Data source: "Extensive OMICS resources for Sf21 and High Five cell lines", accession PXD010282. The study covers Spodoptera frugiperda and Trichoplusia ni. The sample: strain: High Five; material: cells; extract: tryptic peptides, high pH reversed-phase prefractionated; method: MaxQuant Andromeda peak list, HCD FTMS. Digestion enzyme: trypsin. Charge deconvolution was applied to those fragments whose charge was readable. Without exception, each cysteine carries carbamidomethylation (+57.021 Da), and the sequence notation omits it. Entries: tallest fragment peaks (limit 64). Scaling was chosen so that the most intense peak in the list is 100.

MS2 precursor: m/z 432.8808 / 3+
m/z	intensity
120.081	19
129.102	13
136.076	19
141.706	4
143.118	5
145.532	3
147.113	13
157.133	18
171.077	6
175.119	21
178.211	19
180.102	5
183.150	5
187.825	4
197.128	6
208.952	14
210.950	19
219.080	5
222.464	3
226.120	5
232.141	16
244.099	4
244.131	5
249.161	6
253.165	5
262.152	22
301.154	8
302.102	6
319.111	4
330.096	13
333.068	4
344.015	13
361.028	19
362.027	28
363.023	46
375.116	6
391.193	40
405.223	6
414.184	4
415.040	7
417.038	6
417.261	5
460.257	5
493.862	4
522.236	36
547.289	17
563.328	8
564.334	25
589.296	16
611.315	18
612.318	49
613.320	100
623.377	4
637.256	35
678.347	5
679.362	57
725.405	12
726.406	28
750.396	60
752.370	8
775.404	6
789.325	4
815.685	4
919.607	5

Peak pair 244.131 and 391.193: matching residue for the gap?
Between the peaks lies a gap of 147.062, matching phenylalanine (F), for which the residue mass is 147.068.

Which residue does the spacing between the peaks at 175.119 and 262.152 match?
Gap: 87.033 | Match: serine (S) | Residue mass: 87.032

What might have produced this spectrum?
{"KDFVGLDMESR": "99%"}

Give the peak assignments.
391.193 = b3+, 522.236 = y4+, 637.256 = y5+, 262.152 = y2+, 175.119 = y1+, 120.081 = imm F, 547.289 = b5+, 775.404 = b7+, 226.120 = b2-H2O+, 244.131 = b2+

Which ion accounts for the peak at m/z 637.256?
The ion observed at m/z 637.256 is y5+. It represents the last 5 residues (DMESR), charge 1+.